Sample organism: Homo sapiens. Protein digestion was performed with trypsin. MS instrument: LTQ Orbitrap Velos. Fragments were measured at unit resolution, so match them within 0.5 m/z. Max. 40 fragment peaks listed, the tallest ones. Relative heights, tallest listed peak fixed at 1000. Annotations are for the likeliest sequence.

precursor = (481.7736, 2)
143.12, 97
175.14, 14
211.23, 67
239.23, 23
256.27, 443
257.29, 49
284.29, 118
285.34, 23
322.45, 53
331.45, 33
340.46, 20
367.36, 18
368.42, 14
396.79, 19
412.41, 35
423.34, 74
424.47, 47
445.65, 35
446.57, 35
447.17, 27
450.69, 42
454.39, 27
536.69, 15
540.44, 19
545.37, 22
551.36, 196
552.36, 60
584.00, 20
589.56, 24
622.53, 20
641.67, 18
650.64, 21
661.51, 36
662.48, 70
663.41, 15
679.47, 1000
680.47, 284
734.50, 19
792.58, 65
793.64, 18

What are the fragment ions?
423.34 is y3 +TFR; 551.36 is y4 +Q; 679.47 is y5 +Q; 340.46 is y5++; 792.58 is y6 +I; 284.29 is b2 +[Carbamidomethyl]-LI; 412.41 is b3 +Q; 540.44 is b4 +Q; 661.51 is y5-H2O; 662.48 is y5-NH3; 143.12 is a1; 256.27 is a2; 552.36 is y4 iso1; 663.41 is y5-NH3 iso1; 680.47 is y5 iso1; 793.64 is y6 iso1

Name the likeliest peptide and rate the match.
[Carbamidomethyl]-LIQQTFR
Certainty: fairly confident
Next best: none found

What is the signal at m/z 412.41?
m/z: 412.41 | Ion: b3 | Description: the first 3 residues (LIQ), charge 1+